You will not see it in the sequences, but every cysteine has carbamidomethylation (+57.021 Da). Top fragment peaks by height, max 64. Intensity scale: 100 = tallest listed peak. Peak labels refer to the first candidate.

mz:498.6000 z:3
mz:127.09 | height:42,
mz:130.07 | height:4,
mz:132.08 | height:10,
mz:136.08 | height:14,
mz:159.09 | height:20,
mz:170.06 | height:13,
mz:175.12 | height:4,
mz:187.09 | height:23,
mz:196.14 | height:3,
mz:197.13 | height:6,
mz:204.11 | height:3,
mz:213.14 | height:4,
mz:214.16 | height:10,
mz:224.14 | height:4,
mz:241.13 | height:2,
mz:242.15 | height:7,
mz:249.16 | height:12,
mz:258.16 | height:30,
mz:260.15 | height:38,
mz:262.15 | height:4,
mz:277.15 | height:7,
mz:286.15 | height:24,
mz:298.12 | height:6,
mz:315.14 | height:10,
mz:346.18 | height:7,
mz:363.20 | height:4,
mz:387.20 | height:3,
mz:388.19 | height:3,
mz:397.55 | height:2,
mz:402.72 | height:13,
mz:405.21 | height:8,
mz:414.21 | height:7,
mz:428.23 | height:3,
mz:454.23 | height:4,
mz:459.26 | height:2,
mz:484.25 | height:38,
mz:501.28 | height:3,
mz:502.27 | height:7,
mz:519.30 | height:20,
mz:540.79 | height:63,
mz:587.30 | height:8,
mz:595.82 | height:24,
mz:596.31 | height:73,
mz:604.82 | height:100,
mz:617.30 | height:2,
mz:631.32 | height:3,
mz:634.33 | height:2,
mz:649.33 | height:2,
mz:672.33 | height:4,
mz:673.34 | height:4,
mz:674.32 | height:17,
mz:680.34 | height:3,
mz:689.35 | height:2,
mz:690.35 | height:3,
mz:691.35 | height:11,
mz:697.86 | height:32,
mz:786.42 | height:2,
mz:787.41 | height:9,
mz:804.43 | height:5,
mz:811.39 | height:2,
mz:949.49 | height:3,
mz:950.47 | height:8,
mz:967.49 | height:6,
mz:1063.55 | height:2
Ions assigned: 175.12 -> y1+ +R, 262.15 -> y2+ +S, 519.30 -> y4+ +TR, 260.15 -> y4++, 634.33 -> y5+ +D, 691.35 -> y6+ +G, 346.18 -> y6++, 804.43 -> y7+ +I, 402.72 -> y7++, 967.49 -> y8+ +Y, 484.25 -> y8++, 540.79 -> y9++ +L, 604.82 -> y10++ +Q, 697.86 -> y11++ +W, 286.15 -> b2+ +VW, 414.21 -> b3+ +Q, 501.28 -> y4-H2O+, 502.27 -> y4-NH3+, 617.30 -> y5-NH3+, 674.32 -> y6-NH3+, 787.41 -> y7-NH3+, 949.49 -> y8-H2O+, 950.47 -> y8-NH3+, 1063.55 -> y9-NH3+, 595.82 -> y10-H2O++, 596.31 -> y10-NH3++, 689.35 -> y11-NH3++, 673.34 -> b5-NH3+, 786.42 -> b6-NH3+, 258.16 -> a2+, 214.16 -> int(QL-CO), 242.15 -> int(QL), 249.16 -> int(LY-CO), 277.15 -> int(LY), 315.14 -> int(WQ), 405.21 -> int(QLY), 428.23 -> int(WQL), 136.08 -> Y immonium, 159.09 -> W immonium
Proposed peptide: VWQLYIGDTRSR
Posterior probability: 99%
Could also be: nothing close
Formula: C67H104N20O19
Monoisotopic mass: 1492.7787 Da
Mass error: -0.3 ppm
Measured neutral mass: 1492.778 Da
Order not shown by the fragments: T9-R10

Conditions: The sample was taken from Homo sapiens. The peptides come from proteins digested with trypsin. For these spectra the fragmentation method was HCD.